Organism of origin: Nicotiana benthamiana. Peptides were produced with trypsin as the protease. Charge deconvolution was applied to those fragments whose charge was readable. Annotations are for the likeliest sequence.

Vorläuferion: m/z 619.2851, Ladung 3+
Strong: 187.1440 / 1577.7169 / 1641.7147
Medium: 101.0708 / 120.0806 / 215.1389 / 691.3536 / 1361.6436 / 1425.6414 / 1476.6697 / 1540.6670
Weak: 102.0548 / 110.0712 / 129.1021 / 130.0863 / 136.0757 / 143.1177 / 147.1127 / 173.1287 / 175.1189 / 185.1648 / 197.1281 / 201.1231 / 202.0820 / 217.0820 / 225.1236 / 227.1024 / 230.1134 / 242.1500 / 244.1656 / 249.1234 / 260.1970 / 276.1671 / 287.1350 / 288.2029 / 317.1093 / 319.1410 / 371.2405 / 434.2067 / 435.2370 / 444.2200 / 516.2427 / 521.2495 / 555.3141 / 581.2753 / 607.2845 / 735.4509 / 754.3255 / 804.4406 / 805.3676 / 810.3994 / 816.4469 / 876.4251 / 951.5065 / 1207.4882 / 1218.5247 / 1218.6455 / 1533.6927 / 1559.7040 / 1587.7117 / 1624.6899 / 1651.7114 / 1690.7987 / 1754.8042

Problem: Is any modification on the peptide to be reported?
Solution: Yes, the following: oxidation on M13.

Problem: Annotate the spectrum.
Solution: [(101.0708, "imm. Q"), (102.0548, "imm. E"), (120.0806, "imm. F"), (175.1189, "y(1)"), (187.1440, "a(2)"), (197.1281, "b(2)-H2O"), (215.1389, "b(2)"), (217.0820, "internal TD"), (288.2029, "y(2)"), (371.2405, "y(3)-CH4SO"), (435.2370, "y(3)"), (1361.6436, "y(11)-CH4SO"), (1425.6414, "y(11)"), (1476.6697, "y(12)-CH4SO"), (1540.6670, "y(12)"), (1577.7169, "y(13)-CH4SO"), (1624.6899, "y(13)-NH3"), (1641.7147, "y(13)"), (1690.7987, "y(14)-CH4SO"), (1754.8042, "y(14)")]

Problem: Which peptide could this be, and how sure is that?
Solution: TLTDAQRDEFEDM[Oxidation]LR
Posterior probability: 0.98

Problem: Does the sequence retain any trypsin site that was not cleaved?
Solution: The number of missed sites is 1: after R7.

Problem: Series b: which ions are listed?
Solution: b2.

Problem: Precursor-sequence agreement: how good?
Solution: By calculation the m/z is 619.2879, which means an error of -4.5 ppm.